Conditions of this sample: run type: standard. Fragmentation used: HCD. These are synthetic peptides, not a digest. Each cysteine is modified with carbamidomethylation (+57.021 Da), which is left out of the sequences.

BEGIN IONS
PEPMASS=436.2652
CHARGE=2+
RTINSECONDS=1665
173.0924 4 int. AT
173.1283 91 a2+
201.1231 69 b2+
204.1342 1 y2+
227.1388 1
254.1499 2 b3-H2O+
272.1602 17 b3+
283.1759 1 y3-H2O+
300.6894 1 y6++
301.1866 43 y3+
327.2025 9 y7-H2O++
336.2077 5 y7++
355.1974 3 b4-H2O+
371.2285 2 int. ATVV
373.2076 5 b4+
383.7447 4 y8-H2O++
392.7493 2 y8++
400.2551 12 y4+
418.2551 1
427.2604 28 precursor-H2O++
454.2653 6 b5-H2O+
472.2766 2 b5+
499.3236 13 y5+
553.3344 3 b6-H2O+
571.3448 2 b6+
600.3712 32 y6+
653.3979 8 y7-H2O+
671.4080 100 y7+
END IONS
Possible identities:
- SLATVVPGK (confidence 99%)
Modified residues: none; Elemental formula: C39H70N10O12; Theoretical neutral mass: 870.5175 Da; Share of listed intensity explained: 99%; Bond coverage: 7 of 8; Precursor neutral mass: 870.516 Da; Order not fixed by the main ion series: G8-K9